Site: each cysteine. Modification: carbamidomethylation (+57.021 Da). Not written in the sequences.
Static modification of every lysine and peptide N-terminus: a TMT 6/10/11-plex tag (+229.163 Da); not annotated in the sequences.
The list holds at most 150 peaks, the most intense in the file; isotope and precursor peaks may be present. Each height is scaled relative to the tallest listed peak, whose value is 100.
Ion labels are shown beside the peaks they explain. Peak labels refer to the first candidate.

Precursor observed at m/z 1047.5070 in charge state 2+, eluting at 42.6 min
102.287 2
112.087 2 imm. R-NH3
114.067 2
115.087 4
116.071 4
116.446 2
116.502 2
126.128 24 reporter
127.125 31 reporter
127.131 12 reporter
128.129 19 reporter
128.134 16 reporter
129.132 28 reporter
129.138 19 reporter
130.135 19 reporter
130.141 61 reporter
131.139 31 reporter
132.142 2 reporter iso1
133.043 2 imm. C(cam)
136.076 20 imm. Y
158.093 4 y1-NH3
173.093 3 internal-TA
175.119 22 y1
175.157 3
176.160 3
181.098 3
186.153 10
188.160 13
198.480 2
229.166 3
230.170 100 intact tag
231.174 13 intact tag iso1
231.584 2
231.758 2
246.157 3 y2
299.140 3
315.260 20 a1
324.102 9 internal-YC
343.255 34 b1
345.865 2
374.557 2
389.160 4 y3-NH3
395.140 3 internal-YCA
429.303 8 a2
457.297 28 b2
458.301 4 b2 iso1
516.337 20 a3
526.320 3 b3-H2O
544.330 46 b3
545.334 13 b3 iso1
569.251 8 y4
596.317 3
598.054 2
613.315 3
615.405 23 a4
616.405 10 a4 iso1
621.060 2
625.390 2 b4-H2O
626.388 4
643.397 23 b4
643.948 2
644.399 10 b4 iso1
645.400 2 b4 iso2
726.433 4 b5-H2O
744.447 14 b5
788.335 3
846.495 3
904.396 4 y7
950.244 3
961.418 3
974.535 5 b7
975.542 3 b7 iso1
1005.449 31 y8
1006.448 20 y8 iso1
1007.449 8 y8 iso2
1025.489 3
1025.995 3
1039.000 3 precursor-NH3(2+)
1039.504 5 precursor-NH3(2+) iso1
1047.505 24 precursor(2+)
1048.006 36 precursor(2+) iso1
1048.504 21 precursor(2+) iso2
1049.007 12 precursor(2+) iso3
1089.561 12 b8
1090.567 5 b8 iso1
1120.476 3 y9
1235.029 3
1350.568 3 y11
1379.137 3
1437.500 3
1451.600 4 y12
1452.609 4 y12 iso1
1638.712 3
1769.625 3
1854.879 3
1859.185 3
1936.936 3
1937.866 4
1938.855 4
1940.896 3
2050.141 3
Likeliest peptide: LNSVTTEDTATYYCAR, probability 0.99
Mods: only the fixed ones
Formula: C86[13C]4H141N22[15N]O32S
Error: +2.7 ppm
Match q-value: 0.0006
Neutral mass: 2092.999 Da

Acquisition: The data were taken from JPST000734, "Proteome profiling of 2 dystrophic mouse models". Organism of origin: Mus musculus. Recorded for this sample: strain: C57BL/6 background; material: tibialis anterior muscle; health: mixed: healthy and Duchenne muscular dystrophy models; time: 16 weeks of age; multiplexed genotypes: wild type, mdx, mdx52 (3 mice each); fraction: IEF fraction 37. Proteins were cut into peptides with trypsin. Instrument: Q Exactive (fragmentation by HCD).